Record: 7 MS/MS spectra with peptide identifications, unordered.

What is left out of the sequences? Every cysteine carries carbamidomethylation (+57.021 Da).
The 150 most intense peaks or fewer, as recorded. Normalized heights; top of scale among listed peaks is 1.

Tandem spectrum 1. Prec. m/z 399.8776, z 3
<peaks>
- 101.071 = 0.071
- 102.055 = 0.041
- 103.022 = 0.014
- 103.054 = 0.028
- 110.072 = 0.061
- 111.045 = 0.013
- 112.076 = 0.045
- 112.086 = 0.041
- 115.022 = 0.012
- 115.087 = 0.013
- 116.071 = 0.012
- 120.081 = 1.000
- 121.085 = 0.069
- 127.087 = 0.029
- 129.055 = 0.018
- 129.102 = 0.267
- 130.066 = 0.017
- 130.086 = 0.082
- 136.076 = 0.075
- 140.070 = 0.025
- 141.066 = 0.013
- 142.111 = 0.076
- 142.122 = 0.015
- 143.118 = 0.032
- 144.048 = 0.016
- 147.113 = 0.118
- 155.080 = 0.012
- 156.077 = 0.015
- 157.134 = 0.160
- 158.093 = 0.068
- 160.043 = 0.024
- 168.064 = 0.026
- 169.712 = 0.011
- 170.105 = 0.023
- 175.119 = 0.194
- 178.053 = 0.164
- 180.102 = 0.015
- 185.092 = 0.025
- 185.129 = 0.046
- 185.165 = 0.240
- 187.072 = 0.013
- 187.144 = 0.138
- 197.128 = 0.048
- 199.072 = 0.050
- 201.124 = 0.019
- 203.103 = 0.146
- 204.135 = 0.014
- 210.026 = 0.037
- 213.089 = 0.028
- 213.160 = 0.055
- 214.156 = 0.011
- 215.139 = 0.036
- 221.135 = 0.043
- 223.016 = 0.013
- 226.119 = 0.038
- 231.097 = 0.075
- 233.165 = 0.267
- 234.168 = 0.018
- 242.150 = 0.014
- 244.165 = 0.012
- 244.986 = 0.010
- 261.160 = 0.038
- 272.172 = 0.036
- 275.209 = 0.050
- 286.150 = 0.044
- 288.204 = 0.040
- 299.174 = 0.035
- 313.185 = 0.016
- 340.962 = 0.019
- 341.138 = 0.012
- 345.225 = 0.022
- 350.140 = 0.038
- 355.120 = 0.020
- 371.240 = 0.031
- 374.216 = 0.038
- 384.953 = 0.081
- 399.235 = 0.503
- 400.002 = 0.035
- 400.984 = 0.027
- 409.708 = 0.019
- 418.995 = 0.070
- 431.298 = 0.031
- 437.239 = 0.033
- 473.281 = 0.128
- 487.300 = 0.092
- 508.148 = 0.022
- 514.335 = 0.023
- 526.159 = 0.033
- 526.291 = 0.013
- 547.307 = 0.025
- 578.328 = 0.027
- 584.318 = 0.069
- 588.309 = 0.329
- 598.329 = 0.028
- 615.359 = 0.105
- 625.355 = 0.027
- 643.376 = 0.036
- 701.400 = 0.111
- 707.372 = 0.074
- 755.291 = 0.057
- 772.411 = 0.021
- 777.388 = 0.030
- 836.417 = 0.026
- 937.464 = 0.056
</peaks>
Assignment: FLTEEM[+15.9949]GVKK
Match probability: 0.99
Calculated monoisotopic mass: 1196.6111 Da
Observed mass: 1196.611 Da
Fragment assignments: 120.081 (imm(F)) | 233.165 (a2) | 129.102 (y1-H2O) | 147.113 (y1) | 130.086 (y1-NH3) | 707.372 (y6) | 121.085 (imm(F) M+1) | 937.464 (y8) | 275.209 (y2) | 102.055 (imm(E)) | 261.160 (b2) | 643.376 (y6-CH4SO) | 431.298 (y4) | 578.328 (y5) | 836.417 (y7) | 514.335 (y5-CH4SO) | 409.708 (y7-H2O^2) | 234.168 (a2 M+1)

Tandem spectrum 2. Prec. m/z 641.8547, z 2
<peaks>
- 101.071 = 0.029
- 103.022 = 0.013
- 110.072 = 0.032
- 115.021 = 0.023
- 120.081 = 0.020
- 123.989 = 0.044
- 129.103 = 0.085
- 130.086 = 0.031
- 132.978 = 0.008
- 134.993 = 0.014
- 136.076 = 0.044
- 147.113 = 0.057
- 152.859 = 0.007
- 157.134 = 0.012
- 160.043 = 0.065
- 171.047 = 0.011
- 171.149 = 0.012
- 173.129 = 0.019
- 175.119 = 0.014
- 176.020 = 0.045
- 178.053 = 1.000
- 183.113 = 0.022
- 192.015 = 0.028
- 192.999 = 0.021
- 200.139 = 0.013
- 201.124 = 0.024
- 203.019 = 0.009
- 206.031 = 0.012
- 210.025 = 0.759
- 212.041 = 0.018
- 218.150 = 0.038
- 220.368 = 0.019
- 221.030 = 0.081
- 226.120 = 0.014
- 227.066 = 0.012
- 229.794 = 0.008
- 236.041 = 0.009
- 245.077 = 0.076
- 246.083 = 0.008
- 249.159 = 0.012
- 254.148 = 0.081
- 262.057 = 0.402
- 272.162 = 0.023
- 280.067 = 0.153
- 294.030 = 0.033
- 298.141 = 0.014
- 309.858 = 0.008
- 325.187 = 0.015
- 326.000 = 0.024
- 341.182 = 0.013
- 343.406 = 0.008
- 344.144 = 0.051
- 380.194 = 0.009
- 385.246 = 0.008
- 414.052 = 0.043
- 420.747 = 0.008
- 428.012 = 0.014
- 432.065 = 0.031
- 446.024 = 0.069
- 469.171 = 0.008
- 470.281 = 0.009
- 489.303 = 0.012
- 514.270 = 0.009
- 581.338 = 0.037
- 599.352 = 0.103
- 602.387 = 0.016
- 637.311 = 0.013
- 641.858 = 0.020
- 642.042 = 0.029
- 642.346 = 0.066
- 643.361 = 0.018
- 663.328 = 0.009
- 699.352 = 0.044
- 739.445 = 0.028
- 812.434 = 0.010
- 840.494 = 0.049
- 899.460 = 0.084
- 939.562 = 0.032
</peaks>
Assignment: EDVVTHLGTIAK
Match probability: 0.90
Calculated monoisotopic mass: 1281.6929 Da
Observed mass: 1281.695 Da
Fragment assignments: 129.103 (y1-H2O) | 245.077 (b2) | 147.113 (y1) | 344.144 (b3) | 840.494 (y8) | 218.150 (y2) | 110.072 (imm(H)) | 939.562 (y9) | 130.086 (y1-NH3) | 739.445 (y7) | 201.124 (y2-NH3) | 641.858 (p^2) | 602.387 (y6) | 200.139 (y2-H2O) | 489.303 (y5) | 227.066 (b2-H2O) | 470.281 (y9^2) | 246.083 (b2 M+1) | 420.747 (y8^2)

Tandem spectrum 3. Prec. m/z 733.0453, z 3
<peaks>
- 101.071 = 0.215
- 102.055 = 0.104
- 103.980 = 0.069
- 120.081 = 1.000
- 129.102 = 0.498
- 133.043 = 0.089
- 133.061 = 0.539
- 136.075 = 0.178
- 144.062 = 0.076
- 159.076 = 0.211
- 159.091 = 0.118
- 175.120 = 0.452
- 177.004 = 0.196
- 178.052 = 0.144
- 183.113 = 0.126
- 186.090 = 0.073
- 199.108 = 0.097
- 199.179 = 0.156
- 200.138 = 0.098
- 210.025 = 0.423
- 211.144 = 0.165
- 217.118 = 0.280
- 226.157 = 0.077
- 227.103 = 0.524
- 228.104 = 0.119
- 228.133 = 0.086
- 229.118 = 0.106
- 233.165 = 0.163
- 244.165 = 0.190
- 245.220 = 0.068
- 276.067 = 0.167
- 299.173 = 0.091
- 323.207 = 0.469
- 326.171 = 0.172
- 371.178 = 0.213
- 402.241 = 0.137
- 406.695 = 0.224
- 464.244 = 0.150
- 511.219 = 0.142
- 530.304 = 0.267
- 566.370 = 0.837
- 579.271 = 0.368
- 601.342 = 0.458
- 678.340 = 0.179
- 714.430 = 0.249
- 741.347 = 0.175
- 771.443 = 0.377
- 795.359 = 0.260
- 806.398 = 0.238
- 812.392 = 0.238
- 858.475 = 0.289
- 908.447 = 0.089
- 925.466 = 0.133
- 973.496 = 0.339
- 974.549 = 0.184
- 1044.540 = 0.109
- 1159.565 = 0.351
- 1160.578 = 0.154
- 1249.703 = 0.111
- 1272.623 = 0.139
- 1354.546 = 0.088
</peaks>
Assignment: QVNDAVNALIDADSGLAQQVR
Match probability: 0.99
Calculated monoisotopic mass: 2196.1135 Da
Observed mass: 2196.114 Da
Fragment assignments: 601.342 (y5) | 175.120 (y1) | 771.443 (y7) | 1159.565 (y11) | 973.496 (y9) | 858.475 (y8) | 530.304 (y4) | 795.359 (b8-NH3) | 714.430 (y6) | 812.392 (b8) | 101.071 (a1) | 741.347 (b7) | 511.219 (b5-NH3) | 402.241 (y3) | 925.466 (b9) | 1044.540 (y10) | 200.138 (a2) | 299.173 (NAL internal) | 908.447 (b9-NH3) | 228.133 (b2)

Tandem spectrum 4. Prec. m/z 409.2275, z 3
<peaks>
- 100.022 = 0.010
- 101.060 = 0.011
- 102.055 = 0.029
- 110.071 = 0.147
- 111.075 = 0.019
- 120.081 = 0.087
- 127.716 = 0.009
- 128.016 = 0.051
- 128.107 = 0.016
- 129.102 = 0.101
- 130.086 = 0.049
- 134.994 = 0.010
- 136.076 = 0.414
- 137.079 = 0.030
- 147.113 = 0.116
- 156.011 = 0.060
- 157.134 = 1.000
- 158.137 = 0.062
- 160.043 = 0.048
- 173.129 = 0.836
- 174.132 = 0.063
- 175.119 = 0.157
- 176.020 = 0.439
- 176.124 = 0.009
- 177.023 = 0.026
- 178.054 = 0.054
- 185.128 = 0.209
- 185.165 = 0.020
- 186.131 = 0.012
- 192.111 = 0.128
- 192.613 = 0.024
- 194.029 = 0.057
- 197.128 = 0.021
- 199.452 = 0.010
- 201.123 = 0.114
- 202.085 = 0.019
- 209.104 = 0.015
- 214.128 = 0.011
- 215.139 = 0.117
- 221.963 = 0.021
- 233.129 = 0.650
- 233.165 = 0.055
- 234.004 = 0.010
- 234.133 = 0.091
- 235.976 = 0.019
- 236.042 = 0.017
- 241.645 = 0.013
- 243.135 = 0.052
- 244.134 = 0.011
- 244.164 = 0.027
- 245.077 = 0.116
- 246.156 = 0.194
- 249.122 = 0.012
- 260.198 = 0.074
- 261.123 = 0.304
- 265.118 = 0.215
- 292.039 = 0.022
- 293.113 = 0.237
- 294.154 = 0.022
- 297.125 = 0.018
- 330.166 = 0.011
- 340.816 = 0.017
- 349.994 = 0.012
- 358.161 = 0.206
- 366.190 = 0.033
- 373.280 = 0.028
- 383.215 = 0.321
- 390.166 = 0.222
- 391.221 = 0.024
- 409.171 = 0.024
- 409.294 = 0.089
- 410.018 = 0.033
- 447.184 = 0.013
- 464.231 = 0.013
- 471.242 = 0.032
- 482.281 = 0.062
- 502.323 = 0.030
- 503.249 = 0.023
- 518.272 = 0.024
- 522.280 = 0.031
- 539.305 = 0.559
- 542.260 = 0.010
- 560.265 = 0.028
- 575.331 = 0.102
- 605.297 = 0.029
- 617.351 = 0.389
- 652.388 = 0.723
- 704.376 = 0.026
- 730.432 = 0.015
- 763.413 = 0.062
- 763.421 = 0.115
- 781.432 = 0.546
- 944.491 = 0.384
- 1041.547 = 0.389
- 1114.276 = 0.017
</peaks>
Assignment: ALPYELGVHAR
Match probability: 0.99
Calculated monoisotopic mass: 1224.6615 Da
Observed mass: 1224.661 Da
Fragment assignments: 157.134 (a2) | 652.388 (y6) | 233.129 (PY-CO internal) | 539.305 (y5) | 781.432 (y7) | 136.076 (imm(Y)) | 1041.547 (y9) | 944.491 (y8) | 383.215 (y3) | 261.123 (PY internal) | 293.113 (YE internal) | 390.166 (PYE internal) | 265.118 (YE-CO internal) | 185.128 (b2) | 246.156 (y2) | 175.119 (y1) | 110.071 (imm(H)) | 192.111 (y3^2) | 215.139 (EL-CO internal) | 763.421 (y7-H2O) | 234.133 (PY-CO internal M+1) | 482.281 (y4) | 158.137 (a2 M+1) | 243.135 (EL internal) | 366.190 (y3-NH3) | 522.280 (y5-NH3) | 137.079 (imm(Y) M+1) | 102.055 (imm(E)) | 192.613 (y3^2 M+1) | 391.221 (y7^2) | 503.249 (LPYE internal) | 294.154 (GVH internal) | 111.075 (imm(H) M+1) | 209.104 (HA internal) | 241.645 (y4^2) | 186.131 (b2 M+1) | 176.124 (y1 M+1)

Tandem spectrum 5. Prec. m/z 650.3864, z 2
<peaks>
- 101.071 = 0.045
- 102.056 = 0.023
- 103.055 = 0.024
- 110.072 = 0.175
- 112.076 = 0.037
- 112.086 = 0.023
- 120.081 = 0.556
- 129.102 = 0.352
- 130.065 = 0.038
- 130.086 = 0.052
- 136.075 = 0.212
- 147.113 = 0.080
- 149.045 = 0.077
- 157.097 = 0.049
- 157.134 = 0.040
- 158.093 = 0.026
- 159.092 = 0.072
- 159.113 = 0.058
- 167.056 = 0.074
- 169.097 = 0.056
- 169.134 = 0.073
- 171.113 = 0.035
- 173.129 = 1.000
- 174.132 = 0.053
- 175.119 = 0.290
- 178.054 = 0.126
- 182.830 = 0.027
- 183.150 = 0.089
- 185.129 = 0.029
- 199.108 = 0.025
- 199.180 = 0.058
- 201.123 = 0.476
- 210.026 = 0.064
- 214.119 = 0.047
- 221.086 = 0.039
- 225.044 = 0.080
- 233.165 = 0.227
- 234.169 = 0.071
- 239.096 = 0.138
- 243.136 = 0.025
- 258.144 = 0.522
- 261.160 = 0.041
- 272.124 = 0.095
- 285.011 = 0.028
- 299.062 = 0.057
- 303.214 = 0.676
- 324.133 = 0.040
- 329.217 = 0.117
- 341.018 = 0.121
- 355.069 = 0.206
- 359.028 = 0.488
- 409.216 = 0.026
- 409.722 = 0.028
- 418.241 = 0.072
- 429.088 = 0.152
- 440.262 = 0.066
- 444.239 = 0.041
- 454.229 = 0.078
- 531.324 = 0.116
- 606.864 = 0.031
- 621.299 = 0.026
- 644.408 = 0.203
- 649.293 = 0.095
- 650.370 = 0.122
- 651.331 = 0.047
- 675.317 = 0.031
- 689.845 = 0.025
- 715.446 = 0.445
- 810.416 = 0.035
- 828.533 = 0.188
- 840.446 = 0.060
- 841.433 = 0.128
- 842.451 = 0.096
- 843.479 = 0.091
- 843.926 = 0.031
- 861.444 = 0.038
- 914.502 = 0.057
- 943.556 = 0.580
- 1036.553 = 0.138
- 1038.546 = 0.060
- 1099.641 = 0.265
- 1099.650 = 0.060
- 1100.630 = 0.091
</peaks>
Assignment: SLGVDLAIIDKR
Match probability: 0.99
Calculated monoisotopic mass: 1298.7558 Da
Observed mass: 1298.758 Da
Fragment assignments: 173.129 (a2) | 303.214 (y2) | 943.556 (y8) | 258.144 (b3) | 201.123 (b2) | 715.446 (y6) | 129.102 (GV-CO internal) | 175.119 (y1) | 644.408 (y5) | 828.533 (y7) | 531.324 (y4) | 272.124 (GVD internal) | 454.229 (b5-H2O) | 418.241 (y3) | 1099.650 (y10) | 174.132 (a2 M+1) | 157.097 (GV internal) | 157.134 (LA-CO internal) | 171.113 (LG internal) | 606.864 (y11^2) | 185.129 (LA internal) | 158.093 (y1-NH3) | 112.086 (imm(R-NH3))

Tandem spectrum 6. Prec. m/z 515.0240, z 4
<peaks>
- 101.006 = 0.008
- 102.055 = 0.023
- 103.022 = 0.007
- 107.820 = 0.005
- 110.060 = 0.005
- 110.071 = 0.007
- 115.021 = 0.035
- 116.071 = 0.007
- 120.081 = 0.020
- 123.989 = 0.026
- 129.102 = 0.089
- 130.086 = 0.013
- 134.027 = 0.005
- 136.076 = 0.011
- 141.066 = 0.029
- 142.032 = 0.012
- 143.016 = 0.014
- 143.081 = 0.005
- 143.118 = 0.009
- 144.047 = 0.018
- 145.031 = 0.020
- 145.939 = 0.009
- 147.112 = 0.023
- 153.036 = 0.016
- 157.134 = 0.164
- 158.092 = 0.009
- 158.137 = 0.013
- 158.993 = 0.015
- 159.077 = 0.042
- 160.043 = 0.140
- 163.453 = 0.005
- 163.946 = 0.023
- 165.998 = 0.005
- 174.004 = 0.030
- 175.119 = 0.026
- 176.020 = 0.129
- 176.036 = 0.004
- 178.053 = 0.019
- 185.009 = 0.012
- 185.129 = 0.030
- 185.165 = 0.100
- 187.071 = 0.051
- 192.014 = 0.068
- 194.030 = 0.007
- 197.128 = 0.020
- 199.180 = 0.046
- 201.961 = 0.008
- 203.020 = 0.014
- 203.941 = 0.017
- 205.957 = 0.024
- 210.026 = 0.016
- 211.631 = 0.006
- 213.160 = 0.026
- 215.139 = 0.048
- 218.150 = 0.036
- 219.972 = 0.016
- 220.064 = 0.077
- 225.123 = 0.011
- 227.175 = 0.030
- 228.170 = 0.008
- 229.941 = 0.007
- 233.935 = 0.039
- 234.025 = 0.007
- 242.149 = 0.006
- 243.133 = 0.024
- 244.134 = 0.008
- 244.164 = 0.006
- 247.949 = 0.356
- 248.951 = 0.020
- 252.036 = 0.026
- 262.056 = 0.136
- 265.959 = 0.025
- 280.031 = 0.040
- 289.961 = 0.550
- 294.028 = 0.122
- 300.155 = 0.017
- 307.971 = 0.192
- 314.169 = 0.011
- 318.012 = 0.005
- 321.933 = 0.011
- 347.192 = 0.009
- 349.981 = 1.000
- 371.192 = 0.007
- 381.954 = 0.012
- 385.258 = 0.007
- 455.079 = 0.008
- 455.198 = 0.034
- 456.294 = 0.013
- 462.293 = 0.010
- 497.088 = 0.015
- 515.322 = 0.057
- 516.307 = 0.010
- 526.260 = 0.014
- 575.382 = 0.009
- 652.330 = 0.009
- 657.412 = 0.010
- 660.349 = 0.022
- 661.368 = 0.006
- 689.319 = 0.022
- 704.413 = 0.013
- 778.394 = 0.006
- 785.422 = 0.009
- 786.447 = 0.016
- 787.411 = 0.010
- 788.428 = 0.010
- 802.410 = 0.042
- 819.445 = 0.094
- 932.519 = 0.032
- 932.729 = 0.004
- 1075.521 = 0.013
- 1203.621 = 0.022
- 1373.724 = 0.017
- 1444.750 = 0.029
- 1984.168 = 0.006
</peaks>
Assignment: ALGELEAAVKGDDKAEIEAK
Match probability: 0.90
Calculated monoisotopic mass: 2056.0688 Da
Observed mass: 2056.067 Da
Fragment assignments: 157.134 (a2) | 129.102 (y1-H2O) | 218.150 (y2) | 185.129 (b2) | 1444.750 (y14) | 147.112 (y1) | 102.055 (imm(E)) | 1203.621 (y11) | 660.349 (y6) | 1373.724 (y13) | 130.086 (y1-NH3) | 1075.521 (y10) | 158.137 (a2 M+1) | 787.411 (y15^2) | 347.192 (y3) | 371.192 (b4) | 242.149 (b3) | 778.394 (y15-H2O^2)

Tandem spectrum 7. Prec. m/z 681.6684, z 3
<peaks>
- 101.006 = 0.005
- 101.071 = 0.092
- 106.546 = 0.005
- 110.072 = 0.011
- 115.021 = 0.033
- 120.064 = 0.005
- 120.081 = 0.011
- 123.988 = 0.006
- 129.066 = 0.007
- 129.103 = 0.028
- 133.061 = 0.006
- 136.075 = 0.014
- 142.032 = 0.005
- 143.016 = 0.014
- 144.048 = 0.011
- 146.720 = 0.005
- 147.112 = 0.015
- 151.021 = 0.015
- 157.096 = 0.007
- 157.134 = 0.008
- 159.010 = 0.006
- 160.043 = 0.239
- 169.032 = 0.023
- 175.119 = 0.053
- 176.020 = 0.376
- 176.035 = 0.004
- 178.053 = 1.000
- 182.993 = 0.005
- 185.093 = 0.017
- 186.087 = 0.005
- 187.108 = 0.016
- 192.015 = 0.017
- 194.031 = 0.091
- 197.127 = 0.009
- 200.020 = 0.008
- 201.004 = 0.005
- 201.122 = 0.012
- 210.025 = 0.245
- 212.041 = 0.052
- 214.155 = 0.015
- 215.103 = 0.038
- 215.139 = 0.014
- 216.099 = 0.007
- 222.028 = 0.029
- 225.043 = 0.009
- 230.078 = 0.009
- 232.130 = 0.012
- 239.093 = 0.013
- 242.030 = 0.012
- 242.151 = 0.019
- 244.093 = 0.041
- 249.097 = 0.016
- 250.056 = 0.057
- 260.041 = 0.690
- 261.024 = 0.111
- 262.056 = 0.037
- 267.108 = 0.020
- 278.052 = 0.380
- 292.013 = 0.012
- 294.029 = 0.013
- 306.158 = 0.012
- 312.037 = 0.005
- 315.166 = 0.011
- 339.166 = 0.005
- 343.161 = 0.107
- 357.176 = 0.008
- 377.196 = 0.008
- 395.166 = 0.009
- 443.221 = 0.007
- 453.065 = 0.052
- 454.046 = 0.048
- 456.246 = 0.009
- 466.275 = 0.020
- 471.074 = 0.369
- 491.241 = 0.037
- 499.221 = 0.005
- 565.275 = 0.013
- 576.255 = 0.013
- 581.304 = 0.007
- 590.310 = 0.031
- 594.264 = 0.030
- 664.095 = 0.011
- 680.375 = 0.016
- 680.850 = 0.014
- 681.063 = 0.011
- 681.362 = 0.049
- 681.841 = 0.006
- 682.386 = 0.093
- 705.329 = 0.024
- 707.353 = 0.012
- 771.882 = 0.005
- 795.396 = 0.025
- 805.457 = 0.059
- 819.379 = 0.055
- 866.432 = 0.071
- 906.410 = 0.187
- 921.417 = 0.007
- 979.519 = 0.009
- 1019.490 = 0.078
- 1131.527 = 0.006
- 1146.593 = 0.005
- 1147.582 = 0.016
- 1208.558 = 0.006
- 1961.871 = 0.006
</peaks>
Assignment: EHQAQIQNDLADVDYKR
Match probability: 0.90
Calculated monoisotopic mass: 2041.9817 Da
Observed mass: 2041.983 Da
Fragment assignments: 101.071 (imm(Q)) | 866.432 (y7) | 175.119 (y1) | 594.264 (b5) | 795.396 (y6) | 267.108 (b2) | 466.275 (y3) | 249.097 (b2-H2O) | 136.075 (imm(Y)) | 576.255 (b5-H2O) | 707.353 (b6) | 110.072 (imm(H)) | 979.519 (y8) | 395.166 (b3) | 581.304 (y4)

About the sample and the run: Cleaved with trypsin. The mass spectrometer used for acquisition was Orbitrap Fusion. Processing: isotope clusters collapsed and converted to charge 1; other peaks left as measured.